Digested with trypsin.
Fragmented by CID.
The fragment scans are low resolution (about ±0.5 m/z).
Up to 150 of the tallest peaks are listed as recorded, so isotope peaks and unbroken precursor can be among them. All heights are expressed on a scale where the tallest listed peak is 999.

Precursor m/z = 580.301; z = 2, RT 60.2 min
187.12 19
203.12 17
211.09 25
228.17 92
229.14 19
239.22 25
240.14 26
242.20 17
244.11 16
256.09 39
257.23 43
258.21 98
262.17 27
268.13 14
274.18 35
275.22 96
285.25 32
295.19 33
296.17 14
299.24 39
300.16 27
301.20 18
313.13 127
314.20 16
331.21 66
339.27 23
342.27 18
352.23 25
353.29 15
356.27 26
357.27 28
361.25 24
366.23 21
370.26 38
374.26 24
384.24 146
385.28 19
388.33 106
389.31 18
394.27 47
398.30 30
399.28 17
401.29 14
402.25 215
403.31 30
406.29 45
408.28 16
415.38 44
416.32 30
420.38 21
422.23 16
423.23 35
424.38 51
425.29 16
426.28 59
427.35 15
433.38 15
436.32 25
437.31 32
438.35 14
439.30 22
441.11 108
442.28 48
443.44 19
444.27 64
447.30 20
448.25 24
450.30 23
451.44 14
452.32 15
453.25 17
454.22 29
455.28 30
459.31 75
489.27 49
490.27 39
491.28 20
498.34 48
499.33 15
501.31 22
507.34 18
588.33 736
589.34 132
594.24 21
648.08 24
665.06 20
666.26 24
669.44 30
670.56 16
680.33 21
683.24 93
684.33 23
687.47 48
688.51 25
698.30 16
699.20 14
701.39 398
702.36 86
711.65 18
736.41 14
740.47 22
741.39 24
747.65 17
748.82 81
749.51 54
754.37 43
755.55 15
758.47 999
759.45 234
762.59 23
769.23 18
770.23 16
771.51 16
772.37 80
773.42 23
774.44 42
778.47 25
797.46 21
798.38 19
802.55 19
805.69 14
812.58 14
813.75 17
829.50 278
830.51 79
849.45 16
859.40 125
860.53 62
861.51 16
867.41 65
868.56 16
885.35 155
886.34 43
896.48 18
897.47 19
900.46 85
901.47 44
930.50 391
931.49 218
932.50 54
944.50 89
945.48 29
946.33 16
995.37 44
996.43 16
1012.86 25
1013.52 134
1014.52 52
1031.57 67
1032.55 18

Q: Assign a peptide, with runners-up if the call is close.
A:
1. GASDAGIEAIQK	99%

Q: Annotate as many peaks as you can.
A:
758.47,y7
588.33,y5
701.39,y6
829.50,y8
759.45,y7 13C
402.25,b5
885.35,b10
384.24,b5-H2O
1013.52,b11
589.34,y5 13C
313.13,b4-H2O
441.11,b6-H2O
388.33,y3
258.21,y2-NH3
275.22,y2
683.24,b8-H2O
944.50,y9
702.36,y6 13C
772.37,b9
830.51,y8 13C
1031.57,y10
331.21,b4
867.41,b10-H2O
886.34,b10 13C
754.37,b9-H2O
257.23,y2-H2O
370.26,y3-H2O
403.31,b5 13C
945.48,y9 13C
374.26,a5
684.33,b8-H2O 13C
773.42,b9 13C
740.47,y7-H2O
385.28,b5-H2O 13C
389.31,y3 13C
1032.55,y10 13C
868.56,b10-H2O 13C
755.55,b9-H2O 13C